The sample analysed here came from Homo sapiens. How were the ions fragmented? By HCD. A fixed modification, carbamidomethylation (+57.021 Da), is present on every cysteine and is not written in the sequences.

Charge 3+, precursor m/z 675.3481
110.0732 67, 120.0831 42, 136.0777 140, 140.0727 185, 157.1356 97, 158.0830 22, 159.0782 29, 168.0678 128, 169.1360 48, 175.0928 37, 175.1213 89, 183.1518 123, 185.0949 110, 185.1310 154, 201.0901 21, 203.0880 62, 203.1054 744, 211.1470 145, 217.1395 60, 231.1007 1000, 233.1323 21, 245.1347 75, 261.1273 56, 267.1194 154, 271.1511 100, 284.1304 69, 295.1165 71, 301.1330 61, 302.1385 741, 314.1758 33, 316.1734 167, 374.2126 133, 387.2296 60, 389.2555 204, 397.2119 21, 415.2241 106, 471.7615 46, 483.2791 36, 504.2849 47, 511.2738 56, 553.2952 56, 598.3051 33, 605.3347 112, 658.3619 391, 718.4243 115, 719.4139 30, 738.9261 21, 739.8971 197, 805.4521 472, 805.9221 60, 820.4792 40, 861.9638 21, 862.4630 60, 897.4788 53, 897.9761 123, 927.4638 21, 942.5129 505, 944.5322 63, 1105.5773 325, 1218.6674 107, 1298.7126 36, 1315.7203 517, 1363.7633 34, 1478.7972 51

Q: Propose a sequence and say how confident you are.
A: TEALMYPLYHSLTDLTR
Confidence: confident

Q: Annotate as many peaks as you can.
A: 231.1007 -> b2; 203.1054 -> a2; 302.1385 -> b3; 1315.7203 -> y11; 942.5129 -> y8; 805.4521 -> y7; 658.3619 -> y11++; 1105.5773 -> y9; 389.2555 -> y3; 739.8971 -> y12++; 316.1734 -> internal-ALM; 185.1310 -> internal-AL; 267.1194 -> internal-MY-CO; 211.1470 -> internal-PL; 136.0777 -> imm Y; 374.2126 -> internal-YPL; 183.1518 -> internal-PL-CO; 718.4243 -> y6; 605.3347 -> y5; 1218.6674 -> y10; 415.2241 -> b4; 157.1356 -> internal-AL-CO; 175.1213 -> y1; 245.1347 -> internal-LM; 295.1165 -> internal-MY; 284.1304 -> b3-H2O; 110.0732 -> imm H; 301.1330 -> internal-YH; 217.1395 -> internal-LM-CO; 387.2296 -> a4; 553.2952 -> y9++; 511.2738 -> internal-PLYH; 261.1273 -> internal-YP; 897.4788 -> y15++; 1478.7972 -> y12; 504.2849 -> y4; 471.7615 -> y8++; 598.3051 -> internal-PLYHS; 314.1758 -> internal-EAL; 233.1323 -> internal-YP-CO; 861.9638 -> y14++; 397.2119 -> b4-H2O; 201.0901 -> internal-EA

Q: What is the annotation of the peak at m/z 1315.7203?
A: m/z 1315.7203 is labelled y11, which refers to the last 11 residues (PLYHSLTDLTR), charge 1+.